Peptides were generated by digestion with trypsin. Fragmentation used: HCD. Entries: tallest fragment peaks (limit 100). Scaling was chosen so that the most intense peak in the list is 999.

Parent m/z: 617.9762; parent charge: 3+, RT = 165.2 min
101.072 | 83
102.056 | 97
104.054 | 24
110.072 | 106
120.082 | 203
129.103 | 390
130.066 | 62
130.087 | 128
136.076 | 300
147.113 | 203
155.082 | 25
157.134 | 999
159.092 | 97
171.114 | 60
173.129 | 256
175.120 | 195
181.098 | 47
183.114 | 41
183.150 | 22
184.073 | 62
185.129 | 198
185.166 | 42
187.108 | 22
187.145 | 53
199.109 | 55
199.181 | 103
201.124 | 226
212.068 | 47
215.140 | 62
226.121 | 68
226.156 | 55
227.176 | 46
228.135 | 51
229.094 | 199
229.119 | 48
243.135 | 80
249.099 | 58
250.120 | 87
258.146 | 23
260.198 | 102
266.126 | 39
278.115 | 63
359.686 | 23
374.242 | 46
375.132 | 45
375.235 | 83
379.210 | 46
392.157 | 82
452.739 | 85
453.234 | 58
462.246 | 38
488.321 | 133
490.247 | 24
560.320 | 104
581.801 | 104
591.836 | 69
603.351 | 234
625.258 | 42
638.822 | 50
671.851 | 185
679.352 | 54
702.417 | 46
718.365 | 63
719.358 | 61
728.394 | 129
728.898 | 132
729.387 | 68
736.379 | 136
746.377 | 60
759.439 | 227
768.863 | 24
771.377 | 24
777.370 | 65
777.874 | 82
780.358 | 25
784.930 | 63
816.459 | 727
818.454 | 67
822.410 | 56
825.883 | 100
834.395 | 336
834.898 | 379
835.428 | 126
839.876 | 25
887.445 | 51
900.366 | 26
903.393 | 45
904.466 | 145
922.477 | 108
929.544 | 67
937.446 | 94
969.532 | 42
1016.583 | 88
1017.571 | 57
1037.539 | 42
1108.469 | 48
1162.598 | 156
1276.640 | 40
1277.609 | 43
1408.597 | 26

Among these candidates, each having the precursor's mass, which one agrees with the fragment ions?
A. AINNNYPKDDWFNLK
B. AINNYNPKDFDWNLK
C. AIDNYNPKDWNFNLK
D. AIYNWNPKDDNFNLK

Option: B; peptide: AINNYNPKDFDWNLK.

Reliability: 99%
Matched peaks: 157.134 [a2] | 129.103 [y1-H2O] | 834.898 [y13 2+ 13C] | 834.395 [y13 2+] | 136.076 [Imm-Y] | 147.113 [y1] | 120.082 [Imm-F] | 185.129 [b2] | 1162.598 [y9] | 130.087 [y1-NH3] | 581.801 [y9 2+] | 560.320 [y4] | 260.198 [y2] | 825.883 [y13-NH3 2+] | 159.092 [Imm-W] | 937.446 [y7] | 777.874 [y12 2+ 13C] | 392.157 [int NNY] | 777.370 [y12 2+] | 822.410 [y6] | 638.822 [y10 2+] | 374.242 [y3] | 1276.640 [y10] | 768.863 [y12-NH3 2+]